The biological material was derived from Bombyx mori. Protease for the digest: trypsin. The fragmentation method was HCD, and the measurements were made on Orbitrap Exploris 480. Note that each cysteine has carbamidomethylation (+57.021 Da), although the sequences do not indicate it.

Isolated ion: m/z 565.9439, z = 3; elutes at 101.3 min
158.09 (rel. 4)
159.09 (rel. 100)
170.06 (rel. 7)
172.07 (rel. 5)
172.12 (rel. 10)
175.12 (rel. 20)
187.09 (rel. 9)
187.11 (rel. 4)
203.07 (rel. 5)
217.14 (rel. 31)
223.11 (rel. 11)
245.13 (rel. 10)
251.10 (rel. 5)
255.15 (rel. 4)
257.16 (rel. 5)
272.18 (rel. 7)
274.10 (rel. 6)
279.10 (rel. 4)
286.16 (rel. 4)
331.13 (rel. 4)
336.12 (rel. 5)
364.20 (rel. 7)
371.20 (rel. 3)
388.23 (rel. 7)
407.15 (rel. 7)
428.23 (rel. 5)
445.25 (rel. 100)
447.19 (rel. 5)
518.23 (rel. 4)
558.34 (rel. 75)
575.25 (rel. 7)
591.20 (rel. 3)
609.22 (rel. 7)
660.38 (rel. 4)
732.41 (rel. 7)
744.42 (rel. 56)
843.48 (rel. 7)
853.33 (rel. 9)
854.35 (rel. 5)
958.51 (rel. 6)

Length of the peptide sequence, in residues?
15 residues in total.

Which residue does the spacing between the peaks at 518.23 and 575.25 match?
Gap of 57.02 observed, consistent with residue mass 57.02 for glycine (G).

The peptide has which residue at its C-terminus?
R = arginine.

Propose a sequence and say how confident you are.
MLSDAGYDVWLGNVR [confident]

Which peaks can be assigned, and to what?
{"175.12": "y1", "388.23": "y3", "445.25": "y4", "558.34": "y5", "744.42": "y6", "843.48": "y7", "958.51": "y8", "245.13": "b2", "447.19": "b4", "518.23": "b5", "575.25": "b6", "853.33": "b8", "158.09": "y1-NH3", "257.16": "y2-NH3", "371.20": "y3-NH3", "428.23": "y4-NH3", "364.20": "y6-NH3^2", "217.14": "a2", "172.07": "GN internal", "203.07": "SD internal", "251.10": "YD-CO internal", "274.10": "SDA internal", "279.10": "YD internal", "286.16": "VW internal", "331.13": "SDAG internal", "336.12": "GYD internal", "407.15": "DAGY internal", "159.09": "immonium W"}

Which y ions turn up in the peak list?
y1, y3, y4, y5, y6, y7 and y8.

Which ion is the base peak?
m/z 159.09 is due to immonium W, that is, the immonium ion of tryptophan.

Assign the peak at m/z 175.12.
The peak at m/z 175.12 comes from y1, that is, the last residue (R), charge 1+.